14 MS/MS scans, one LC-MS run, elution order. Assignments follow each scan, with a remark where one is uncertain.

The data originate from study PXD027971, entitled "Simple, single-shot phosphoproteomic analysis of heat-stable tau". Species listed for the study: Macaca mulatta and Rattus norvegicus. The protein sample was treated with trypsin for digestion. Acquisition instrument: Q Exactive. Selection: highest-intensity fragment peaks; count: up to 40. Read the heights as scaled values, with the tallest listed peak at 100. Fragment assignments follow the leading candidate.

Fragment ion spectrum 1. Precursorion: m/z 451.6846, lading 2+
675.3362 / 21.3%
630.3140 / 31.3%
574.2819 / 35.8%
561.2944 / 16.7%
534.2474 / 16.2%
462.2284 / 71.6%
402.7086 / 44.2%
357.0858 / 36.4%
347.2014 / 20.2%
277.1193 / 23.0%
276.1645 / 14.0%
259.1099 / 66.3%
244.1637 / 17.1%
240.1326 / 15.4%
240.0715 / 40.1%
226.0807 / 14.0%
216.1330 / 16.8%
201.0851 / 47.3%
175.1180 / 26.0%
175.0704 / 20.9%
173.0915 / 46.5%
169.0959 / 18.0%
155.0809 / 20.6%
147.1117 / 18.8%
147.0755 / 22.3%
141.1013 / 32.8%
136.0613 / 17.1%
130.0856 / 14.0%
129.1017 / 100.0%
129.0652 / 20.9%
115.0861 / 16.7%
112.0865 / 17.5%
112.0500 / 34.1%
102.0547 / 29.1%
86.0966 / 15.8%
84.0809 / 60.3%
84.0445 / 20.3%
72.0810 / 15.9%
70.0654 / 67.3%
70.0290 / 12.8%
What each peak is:
72.08 → Imm-V
112.09 → Imm-R-NH3
147.08 → a2
175.07 → b2
175.12 → y1
347.20 → y3
462.23 → y4
561.29 → y5
630.31 → y6-H3PO4
Best hit: SSS[+79.9663]VDTAR
Confidence in the match: 0.95
Precursor error: +0.4 ppm
Explained intensity: 20%
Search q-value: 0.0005
Taxon: Rattus norvegicus

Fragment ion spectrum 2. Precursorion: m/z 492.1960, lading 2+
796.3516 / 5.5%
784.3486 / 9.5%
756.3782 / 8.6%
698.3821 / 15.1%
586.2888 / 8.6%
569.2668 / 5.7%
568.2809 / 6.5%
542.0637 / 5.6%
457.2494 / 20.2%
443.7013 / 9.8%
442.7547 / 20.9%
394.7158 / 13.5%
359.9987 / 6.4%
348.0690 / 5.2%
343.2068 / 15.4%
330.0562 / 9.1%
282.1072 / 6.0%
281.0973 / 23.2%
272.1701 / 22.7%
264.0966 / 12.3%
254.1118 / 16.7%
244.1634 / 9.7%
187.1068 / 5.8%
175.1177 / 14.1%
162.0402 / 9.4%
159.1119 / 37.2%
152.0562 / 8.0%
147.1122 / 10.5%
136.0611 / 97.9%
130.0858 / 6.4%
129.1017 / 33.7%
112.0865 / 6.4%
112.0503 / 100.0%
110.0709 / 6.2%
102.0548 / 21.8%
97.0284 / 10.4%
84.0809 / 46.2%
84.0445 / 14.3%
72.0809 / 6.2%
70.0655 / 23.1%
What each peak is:
70.07 → Imm-P
84.04 → Imm-E-H2O
102.05 → a1
112.09 → Imm-R-NH3
175.12 → y1
272.17 → y2
343.21 → y3
457.25 → y4
568.28 → y5-H2O
569.27 → y5-NH3
586.29 → y5
Best hit: ES[+79.9663]TENAPR
Confidence in the match: 0.80
Other candidates: EST[+79.9663]ENAPR (0.20)
The fragments leave the site open.
Taxon: Rattus norvegicus

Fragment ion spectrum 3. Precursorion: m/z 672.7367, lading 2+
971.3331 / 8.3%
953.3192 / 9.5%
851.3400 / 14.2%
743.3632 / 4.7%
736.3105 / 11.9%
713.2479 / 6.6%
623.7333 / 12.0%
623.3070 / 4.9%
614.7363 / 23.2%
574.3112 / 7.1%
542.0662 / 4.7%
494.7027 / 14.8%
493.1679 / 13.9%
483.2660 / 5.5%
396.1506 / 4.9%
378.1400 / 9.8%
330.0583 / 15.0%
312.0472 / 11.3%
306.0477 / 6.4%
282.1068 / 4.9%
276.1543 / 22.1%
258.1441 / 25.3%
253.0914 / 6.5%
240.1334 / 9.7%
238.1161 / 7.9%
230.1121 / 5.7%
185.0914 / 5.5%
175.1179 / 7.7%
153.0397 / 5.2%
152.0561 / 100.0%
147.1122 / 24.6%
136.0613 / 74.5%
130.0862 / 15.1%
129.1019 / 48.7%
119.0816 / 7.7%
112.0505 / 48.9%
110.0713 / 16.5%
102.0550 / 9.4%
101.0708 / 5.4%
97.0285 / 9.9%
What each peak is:
102.06 → a1
110.07 → Imm-H
129.10 → y1-H2O
130.09 → y1-NH3
147.11 → y1
258.14 → y2-H2O
276.15 → y2
378.14 → b3-H2O
396.15 → b3
493.17 → b4-H2O
494.70 → y8-H3PO4^2+
736.31 → y6-H3PO4
851.34 → y7-H3PO4
971.33 → b8-H3PO4
Best hit: EEHDFS[+79.9663]EDEK
Confidence in the match: 0.99
Precursor error: +2.5 ppm
Explained intensity: 37%
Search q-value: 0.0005
Taxon: Rattus norvegicus

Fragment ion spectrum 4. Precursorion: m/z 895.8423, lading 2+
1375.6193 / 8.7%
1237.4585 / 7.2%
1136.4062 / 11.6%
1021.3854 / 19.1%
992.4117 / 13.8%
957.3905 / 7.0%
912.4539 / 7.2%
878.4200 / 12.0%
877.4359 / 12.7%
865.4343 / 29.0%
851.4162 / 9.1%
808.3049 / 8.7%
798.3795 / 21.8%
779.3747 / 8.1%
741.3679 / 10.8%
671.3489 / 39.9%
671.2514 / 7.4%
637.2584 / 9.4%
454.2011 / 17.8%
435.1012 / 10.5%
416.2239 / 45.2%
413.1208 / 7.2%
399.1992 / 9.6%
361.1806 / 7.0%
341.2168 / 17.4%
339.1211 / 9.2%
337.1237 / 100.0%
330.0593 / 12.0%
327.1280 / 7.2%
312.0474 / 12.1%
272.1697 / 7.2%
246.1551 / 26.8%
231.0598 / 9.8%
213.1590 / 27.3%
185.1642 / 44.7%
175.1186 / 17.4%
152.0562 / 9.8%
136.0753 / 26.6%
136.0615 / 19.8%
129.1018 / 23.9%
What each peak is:
175.12 → y1
185.16 → a2
213.16 → b2
246.16 → y2
361.18 → y3
637.26 → y5
1021.39 → y9-H3PO4
1136.41 → b10-H2O
1237.46 → y11-H3PO4
Best hit: VIENTDGS[+79.9663]EEEM[+15.9949]DAR
Confidence in the match: 0.98
Precursor error: -0.7 ppm
Explained intensity: 24%
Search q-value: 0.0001
Taxon: Rattus norvegicus

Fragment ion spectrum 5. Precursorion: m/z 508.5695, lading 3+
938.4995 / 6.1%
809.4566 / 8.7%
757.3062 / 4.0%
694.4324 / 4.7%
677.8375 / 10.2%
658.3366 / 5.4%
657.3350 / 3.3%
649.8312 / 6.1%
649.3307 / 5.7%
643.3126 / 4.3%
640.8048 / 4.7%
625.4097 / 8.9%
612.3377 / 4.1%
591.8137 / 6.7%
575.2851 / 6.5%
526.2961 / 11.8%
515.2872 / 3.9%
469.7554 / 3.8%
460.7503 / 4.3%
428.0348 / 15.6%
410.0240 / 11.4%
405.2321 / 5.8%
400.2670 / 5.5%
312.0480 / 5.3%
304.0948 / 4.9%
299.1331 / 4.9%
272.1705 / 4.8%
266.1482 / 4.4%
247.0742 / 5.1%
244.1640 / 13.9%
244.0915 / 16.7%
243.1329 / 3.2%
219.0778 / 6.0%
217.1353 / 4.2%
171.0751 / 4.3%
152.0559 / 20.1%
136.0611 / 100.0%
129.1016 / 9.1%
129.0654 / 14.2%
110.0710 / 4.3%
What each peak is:
129.07 → b2
129.10 → y1-H2O
244.09 → b3
244.16 → y2
304.09 → internal-GDM
400.27 → y3
405.23 → y7-H3PO4^2+
469.76 → y8-H3PO4^2+
526.30 → y9-H3PO4^2+
575.29 → y9^2+
591.81 → y10-H3PO4^2+
625.41 → y5
640.80 → y10^2+
649.33 → y11-H3PO4^2+
649.83 → y11-H3PO4^2+ isotope
677.84 → y12-H3PO4^2+
694.43 → y6-H3PO4
809.46 → y7-H3PO4
938.50 → y8-H3PO4
Best hit: AGDMLEDS[+79.9663]PKRPK
Confidence in the match: 0.99
Precursor error: +1.0 ppm
Explained intensity: 41%
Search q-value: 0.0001
Taxon: Rattus norvegicus

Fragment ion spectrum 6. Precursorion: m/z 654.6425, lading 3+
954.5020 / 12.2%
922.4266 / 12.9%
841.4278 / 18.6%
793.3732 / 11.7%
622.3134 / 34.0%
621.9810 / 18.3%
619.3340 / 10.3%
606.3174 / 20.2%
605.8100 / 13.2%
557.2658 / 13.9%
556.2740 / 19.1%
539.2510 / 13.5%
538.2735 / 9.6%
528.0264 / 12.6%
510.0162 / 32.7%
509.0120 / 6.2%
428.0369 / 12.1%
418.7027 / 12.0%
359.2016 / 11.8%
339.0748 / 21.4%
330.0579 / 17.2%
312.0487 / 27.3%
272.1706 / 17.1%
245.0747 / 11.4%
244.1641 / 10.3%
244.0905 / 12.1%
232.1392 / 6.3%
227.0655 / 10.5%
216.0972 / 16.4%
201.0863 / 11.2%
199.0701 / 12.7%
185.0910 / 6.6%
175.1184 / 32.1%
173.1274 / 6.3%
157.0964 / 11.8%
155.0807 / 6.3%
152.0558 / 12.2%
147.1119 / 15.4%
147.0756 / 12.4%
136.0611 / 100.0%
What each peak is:
175.12 → y1
199.07 → b2-NH3
216.10 → b2
619.33 → y11^2+
621.98 → p-H3PO4^3+
622.31 → p-H3PO4^3+ isotope
841.43 → y7
954.50 → y8
Best hit: TNS[+79.9663]PSASPSVLSNAEHKR
Confidence in the match: 0.45
Other candidates: TNSPSAS[+79.9663]PSVLSNAEHKR (0.30); TNSPS[+79.9663]ASPSVLSNAEHKR (0.15)
The fragments leave the site open.

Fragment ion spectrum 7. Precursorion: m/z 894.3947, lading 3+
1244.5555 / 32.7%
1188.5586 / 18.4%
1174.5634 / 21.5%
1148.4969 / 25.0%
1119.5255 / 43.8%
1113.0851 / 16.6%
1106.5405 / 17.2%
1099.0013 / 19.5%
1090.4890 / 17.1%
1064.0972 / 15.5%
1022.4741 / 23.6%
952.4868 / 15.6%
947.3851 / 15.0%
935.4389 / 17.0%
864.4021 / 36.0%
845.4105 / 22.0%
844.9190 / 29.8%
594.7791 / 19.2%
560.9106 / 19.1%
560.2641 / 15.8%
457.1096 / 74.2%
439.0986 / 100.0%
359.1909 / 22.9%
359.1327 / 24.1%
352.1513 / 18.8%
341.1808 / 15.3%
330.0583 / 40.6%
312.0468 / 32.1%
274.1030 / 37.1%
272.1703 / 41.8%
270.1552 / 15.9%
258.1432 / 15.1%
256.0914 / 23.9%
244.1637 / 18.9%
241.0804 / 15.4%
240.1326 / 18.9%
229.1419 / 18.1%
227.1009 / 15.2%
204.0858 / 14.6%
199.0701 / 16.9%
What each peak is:
199.07 → b2-H2O
240.13 → internal-SGL-H2O
256.09 → b3-H2O
258.14 → internal-SGL
274.10 → b3
560.26 → y11^2+
594.78 → y12-H3PO4^2+
864.40 → y8
935.44 → y9
1022.47 → y10
1099.00 → y21-H3PO4^2+
1119.53 → y11
Best hit: ESGLPEEHSSLTQS[+79.9663]PSANSENSVSK
Confidence in the match: 0.70
Other candidates: ESGLPEEHSS[+79.9663]LTQSPSANSENSVSK (0.05); ESGLPEEHS[+79.9663]SLTQSPSANSENSVSK (0.05); ESGLPEEHSSLT[+79.9663]QSPSANSENSVSK (0.05)
The fragments leave the site open.
Taxon: Rattus norvegicus

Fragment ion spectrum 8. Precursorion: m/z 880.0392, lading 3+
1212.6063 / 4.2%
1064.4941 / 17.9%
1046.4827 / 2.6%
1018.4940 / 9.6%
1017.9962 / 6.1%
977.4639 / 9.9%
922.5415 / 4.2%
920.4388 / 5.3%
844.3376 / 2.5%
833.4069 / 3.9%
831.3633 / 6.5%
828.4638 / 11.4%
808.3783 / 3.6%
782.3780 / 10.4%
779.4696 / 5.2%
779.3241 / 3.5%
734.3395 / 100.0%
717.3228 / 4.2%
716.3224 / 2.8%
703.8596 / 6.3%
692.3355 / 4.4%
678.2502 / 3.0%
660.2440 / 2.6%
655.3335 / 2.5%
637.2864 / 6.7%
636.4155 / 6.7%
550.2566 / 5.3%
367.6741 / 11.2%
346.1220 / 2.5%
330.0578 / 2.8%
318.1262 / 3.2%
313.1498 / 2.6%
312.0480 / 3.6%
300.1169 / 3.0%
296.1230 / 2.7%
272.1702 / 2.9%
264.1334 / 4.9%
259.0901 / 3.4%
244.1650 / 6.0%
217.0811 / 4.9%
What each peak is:
217.08 → internal-SE
259.09 → internal-EE
346.12 → internal-SEE
367.67 → y8^2+
550.26 → y6
637.29 → y7
660.24 → b7-H2O
678.25 → b7
716.32 → y8-H2O
734.34 → y8
833.41 → y9
920.44 → y10
977.46 → y11
1046.48 → y12-H2O
1064.49 → y12
Best hit: SSSEESATTTS[+79.9663]PESISGSVPSSGSSGR
Confidence in the match: 0.55
Other candidates: SSSEESATTTSPES[+79.9663]ISGSVPSSGSSGR (0.10); SSSEESATTT[+79.9663]SPESISGSVPSSGSSGR (0.05); SSSEESATT[+79.9663]TSPESISGSVPSSGSSGR (0.05)
The fragments leave the site open.

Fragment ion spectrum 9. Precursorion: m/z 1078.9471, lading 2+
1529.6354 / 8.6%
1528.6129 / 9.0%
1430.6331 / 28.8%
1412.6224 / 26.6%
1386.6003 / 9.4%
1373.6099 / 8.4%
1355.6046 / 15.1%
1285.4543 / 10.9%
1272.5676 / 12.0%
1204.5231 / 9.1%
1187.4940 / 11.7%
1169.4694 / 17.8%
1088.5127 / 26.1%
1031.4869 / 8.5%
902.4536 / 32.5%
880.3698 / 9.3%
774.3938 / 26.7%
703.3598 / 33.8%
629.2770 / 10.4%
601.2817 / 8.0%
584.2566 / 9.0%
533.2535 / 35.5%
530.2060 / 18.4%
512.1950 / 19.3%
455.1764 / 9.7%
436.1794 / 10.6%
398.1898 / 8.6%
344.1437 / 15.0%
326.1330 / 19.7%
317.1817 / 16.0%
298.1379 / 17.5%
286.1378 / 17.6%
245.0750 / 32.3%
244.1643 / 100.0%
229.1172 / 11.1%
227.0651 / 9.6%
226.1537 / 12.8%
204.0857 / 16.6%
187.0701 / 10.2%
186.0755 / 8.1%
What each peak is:
187.07 → internal-EG
226.15 → y2-H2O
227.07 → b2-H2O
229.12 → internal-VE
244.16 → y2
245.08 → b2
286.14 → internal-VEG
326.13 → b3-H2O
344.14 → b3
455.18 → b4-H2O
512.20 → b5-H2O
530.21 → b5
533.25 → y5
601.28 → a6
629.28 → b6
703.36 → y7
774.39 → y8
902.45 → y10
1031.49 → y11
1088.51 → y12
1272.57 → y14-H3PO4
1373.61 → y15-H3PO4
1430.63 → y16-H3PO4
1528.61 → y16
Best hit: EDVEGVGTS[+79.9663]DGEGAAGLSSDPK
Confidence in the match: 0.90
Other candidates: EDVEGVGT[+79.9663]SDGEGAAGLSSDPK (0.05)
The fragments leave the site open.
Precursor error: +0.1 ppm
Explained intensity: 72%
Taxon: Rattus norvegicus

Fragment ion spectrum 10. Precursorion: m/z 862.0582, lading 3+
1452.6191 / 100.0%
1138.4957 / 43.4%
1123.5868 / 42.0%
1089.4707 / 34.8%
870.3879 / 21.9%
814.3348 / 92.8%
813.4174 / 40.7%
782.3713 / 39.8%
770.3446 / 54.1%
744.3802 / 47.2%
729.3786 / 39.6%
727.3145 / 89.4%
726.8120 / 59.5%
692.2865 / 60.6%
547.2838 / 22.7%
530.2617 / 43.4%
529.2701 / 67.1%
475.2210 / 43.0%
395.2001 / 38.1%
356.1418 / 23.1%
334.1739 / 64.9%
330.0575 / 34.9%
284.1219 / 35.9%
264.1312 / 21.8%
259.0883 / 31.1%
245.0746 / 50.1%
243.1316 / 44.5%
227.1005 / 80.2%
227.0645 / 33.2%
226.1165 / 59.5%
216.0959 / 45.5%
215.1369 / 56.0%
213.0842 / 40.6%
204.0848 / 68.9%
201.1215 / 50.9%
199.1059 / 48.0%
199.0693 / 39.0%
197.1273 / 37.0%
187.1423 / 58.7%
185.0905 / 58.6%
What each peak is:
334.17 → b3
475.22 → y4
529.27 → b6-H2O
547.28 → b6
726.81 → y13-H3PO4^2+
727.31 → y6
729.38 → b8-H2O
770.34 → y14-H3PO4^2+
814.33 → y7
870.39 → y16-H3PO4^2+
1452.62 → y13-H3PO4
Best hit: GLYAAATVISSPS[+79.9663]TEELSHDQGDR
Confidence in the match: 0.55
Other candidates: GLYAAATVISSPST[+79.9663]EELSHDQGDR (0.30)
The fragments leave the site open.
Taxon: Rattus norvegicus

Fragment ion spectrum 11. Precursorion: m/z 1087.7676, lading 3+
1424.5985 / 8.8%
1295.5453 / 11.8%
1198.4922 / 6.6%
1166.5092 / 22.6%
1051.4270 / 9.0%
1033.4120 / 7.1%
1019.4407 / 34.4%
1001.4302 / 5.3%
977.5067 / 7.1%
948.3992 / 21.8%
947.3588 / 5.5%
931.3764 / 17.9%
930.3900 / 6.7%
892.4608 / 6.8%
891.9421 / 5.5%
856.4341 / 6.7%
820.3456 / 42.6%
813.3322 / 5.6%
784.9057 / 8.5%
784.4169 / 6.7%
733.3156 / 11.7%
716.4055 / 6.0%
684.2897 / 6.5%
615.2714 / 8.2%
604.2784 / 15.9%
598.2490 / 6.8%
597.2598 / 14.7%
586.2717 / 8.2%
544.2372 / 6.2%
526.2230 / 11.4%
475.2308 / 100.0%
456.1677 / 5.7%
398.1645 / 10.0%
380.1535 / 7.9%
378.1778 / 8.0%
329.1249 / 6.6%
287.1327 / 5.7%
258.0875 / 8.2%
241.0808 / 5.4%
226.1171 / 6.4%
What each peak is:
258.09 → internal-PC[+57.0215]
287.13 → internal-GTQ
329.12 → internal-PC[+57.0215]A
378.18 → y3
398.16 → b4-H2O
475.23 → y4
526.22 → b5-H2O
544.24 → b5
597.26 → b6-H2O
598.25 → b6-NH3
604.28 → y5
615.27 → b6
684.29 → b7-H2O
733.32 → y6
813.33 → b8-H2O
820.35 → y7
930.39 → y8-H2O
931.38 → y8-NH3
948.40 → y8
1001.43 → y9-H2O
1019.44 → y9
1033.41 → b10-H2O
1051.43 → b10
1166.51 → y10
1198.49 → b11
1295.55 → y11
1424.60 → y12
Best hit: EGTQQASEGYFSQS[+79.9663]QEEEFAQSEEPC[+57.0215]AK
Confidence in the match: 0.60
Other candidates: EGTQQASEGYFS[+79.9663]QSQEEEFAQSEEPC[+57.0215]AK (0.35)
The fragments leave the site open.
Taxon: Rattus norvegicus

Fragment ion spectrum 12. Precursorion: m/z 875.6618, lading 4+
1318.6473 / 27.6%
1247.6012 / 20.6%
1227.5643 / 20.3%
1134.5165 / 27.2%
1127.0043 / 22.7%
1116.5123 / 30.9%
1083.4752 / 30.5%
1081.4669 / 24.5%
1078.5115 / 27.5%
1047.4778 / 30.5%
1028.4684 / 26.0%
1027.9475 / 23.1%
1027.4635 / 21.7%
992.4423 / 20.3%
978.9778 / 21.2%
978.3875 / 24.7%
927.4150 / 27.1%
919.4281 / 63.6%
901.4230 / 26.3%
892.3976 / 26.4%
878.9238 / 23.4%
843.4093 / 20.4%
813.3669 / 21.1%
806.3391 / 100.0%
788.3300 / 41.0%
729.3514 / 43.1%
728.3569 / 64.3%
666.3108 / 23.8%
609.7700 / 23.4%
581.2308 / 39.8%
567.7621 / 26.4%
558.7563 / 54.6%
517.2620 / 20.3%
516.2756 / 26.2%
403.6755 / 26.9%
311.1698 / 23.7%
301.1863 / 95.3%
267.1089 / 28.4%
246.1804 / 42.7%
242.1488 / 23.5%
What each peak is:
242.15 → internal-QL
267.11 → b2
301.19 → y3
403.68 → b8^2+
516.28 → y5
558.76 → b11-H2O^2+
567.76 → b11^2+
581.23 → b6
728.36 → y7
788.33 → b8-H2O
806.34 → b8
901.42 → b9-H2O
919.43 → b9
927.42 → y18^2+
1027.46 → y20^2+
1047.48 → b10
1078.51 → y32^3+
1116.51 → b11-H2O
1127.00 → y22^2+
1134.52 → b11
1247.60 → b12
1318.65 → b13
Best hit: EHAADGPQLQSLAQAEASASGNLTKES[+79.9663]PDTNGPK
Confidence in the match: 0.75
Other candidates: EHAADGPQLQSLAQAEAS[+79.9663]ASGNLTKESPDTNGPK (0.05)
The fragments leave the site open.

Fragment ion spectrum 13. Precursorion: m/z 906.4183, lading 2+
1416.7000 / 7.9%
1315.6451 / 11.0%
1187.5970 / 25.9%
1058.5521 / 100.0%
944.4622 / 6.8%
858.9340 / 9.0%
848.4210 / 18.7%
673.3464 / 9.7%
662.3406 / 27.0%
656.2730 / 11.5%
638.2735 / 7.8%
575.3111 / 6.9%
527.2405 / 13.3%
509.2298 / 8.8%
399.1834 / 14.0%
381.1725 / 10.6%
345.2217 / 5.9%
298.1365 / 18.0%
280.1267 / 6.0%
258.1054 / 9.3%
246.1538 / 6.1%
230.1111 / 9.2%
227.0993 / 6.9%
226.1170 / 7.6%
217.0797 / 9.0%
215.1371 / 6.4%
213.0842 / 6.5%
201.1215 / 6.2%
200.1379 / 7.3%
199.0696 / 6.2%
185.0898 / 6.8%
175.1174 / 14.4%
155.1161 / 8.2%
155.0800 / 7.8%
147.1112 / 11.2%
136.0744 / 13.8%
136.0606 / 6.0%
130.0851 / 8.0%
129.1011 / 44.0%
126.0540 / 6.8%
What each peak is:
175.12 → y1
199.07 → internal-DT-H2O
217.08 → internal-DT
227.10 → internal-EP
230.11 → internal-TQ
246.15 → y2
258.11 → internal-QE
298.14 → b3-H3PO4
345.22 → y3
399.18 → b4-H3PO4
527.24 → b5-H3PO4
575.31 → y5
662.34 → y6
848.42 → y7
1058.55 → y9
1187.60 → y10
1315.65 → y11
1416.70 → y12
Best hit: S[+79.9663]IDTQEPLWSTEVAR
Confidence in the match: 0.90
Other candidates: SIDT[+79.9663]QEPLWSTEVAR (0.05)
The fragments leave the site open.
Precursor error: +4.5 ppm
Explained intensity: 59%
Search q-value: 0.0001
Taxon: Rattus norvegicus

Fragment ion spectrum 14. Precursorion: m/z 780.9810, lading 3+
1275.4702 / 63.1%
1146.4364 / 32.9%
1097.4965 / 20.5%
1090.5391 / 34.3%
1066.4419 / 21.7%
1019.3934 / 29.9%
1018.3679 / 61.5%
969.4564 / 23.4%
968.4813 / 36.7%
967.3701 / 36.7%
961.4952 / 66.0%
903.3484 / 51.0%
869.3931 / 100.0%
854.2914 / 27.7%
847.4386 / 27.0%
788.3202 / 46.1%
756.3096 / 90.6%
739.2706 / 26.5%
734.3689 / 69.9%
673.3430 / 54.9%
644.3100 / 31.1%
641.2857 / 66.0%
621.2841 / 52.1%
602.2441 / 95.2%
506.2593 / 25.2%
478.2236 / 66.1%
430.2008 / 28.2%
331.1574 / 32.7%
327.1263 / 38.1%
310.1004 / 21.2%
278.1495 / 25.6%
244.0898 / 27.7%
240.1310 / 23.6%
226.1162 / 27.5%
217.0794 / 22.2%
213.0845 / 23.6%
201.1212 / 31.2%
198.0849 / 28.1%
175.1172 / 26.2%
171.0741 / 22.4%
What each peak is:
217.08 → internal-TD
244.09 → internal-DQ
331.16 → y3-H3PO4
430.20 → b4
478.22 → y4-H3PO4
602.24 → b6
641.29 → y5-H3PO4
739.27 → y5
756.31 → y6-H3PO4
788.32 → b7
854.29 → y6
869.39 → y7-H3PO4
903.35 → b8
967.37 → y7
968.48 → y8-H3PO4
1018.37 → b9
1066.44 → y8
1097.50 → y9-H3PO4
1146.44 → b10
1275.47 → b11
Best hit: GRTDGDWDDQEVLDYFS[+79.9663]DK
Confidence in the match: 0.99
Precursor error: -0.3 ppm
Explained intensity: 58%